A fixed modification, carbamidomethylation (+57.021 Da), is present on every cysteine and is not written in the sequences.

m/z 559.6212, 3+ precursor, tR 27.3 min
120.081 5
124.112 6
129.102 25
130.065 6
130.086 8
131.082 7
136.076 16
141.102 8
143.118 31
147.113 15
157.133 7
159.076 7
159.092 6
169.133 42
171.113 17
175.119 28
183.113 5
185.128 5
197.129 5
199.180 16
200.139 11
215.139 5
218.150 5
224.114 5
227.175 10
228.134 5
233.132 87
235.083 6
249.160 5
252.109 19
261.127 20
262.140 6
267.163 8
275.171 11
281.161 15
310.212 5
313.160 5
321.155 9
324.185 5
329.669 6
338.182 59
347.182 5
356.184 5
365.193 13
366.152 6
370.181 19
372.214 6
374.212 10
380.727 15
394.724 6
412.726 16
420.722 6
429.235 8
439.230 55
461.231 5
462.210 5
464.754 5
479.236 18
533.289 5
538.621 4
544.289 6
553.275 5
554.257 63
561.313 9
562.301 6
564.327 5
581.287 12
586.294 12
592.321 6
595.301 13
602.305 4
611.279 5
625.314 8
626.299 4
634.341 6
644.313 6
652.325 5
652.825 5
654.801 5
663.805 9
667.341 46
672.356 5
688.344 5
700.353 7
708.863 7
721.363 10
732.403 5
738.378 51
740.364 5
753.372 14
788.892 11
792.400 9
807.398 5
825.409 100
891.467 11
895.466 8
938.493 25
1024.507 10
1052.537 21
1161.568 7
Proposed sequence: M[Oxidation]IINHNISALN[Deamidated]TYR, 99%
Formula: C72H117N21O23S
Calculated mass: 1675.8352 Da
Precursor error: +3.9 ppm
Share of listed intensity explained: 62%
Cleavages seen: 12 of 13
Protein: Flagellin (fla, L7VMT1)
Residues: 1-14
Protein's organism: Thermoclostridium stercorarium
Precursor neutral mass: 1675.842 Da
Peak annotations:
- 175.119: y1
- 338.182: y2
- 439.230: y3
- 554.257: y4
- 667.341: y5
- 738.378: y6
- 825.409: y7
- 938.493: y8
- 1052.537: y9
- 595.301: y10²⁺
- 652.325: y11²⁺
- 708.863: y12²⁺
- 261.127: b2
- 374.212: b3
- 625.314: b5
- 313.160: b5²⁺
- 370.181: b6²⁺
- 562.301: b10²⁺
- 321.155: y2-NH3
- 807.398: y7-H2O
- 586.294: y10-H2O²⁺
- 700.353: y12-NH3²⁺
- 197.129: b2-CH4SO
- 310.212: b3-CH4SO
- 561.313: b5-CH4SO
- 461.231: b8-H2O²⁺
- 233.132: a2
- 131.082: int SA-CO
- 157.133: int AL-CO
- 159.076: int SA
- 185.128: int AL
- 199.180: int II-CO
- 200.139: int IN-CO
- 224.114: int NH-CO
- 227.175: int II
- 228.134: int IN
- 252.109: int NH
- 365.193: int INH
- 366.152: int NHN
- 479.236: int INHN
- 136.076: Y immonium
- 652.825: y11²⁺ isotope

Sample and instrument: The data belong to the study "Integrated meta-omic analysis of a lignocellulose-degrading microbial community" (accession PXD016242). The sample: organism: SEM1b microbial consortium (Ruminiclostridium thermocellum, Coprothermobacter proteolyticus, Methanothermobacter thermautotrophicus and others); material: cells from culture; medium: spruce cellulose medium; time: 23 h. The digest was prepared with trypsin. The peptide ions were fragmented by HCD; the mass spectrometer was Q Exactive.